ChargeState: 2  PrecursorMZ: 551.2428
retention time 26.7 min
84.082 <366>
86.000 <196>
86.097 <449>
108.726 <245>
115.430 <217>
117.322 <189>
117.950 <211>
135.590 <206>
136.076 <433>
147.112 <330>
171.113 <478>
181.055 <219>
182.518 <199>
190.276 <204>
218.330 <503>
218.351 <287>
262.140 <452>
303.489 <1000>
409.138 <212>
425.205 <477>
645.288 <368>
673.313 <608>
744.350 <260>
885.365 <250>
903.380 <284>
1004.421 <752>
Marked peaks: y(8) 1004.421; a(2) 171.113; y(3) 425.205; y(2) 262.140; immonium Y 136.076; y(5) 645.288; immonium K-NH3 84.082; y(1) 147.112; y(7) 903.380; y(7)-H2O 885.365
Best candidate: PTEEGYYDK
ID confidence: almost certain, 99%
Mods: none
Monoisotopic mass: 1100.4662 Da
Mass error: +4.4 ppm
Matched intensity: 45%
Backbone bonds with an ion: 6 of 8
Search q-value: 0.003
Source protein: Phosphoacetylglucosamine mutase (nst, Q9VTZ4)
Protein's organism: Drosophila melanogaster
Neutral mass: 1100.471 Da

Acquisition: Taxonomy: Drosophila melanogaster. Conditions of this sample: material: cultured cells; medium: Schneider's Drosophila medium; time: 48 h. The protease here was trypsin. Fragmentation was carried out by HCD, with Q Exactive HF as the instrument.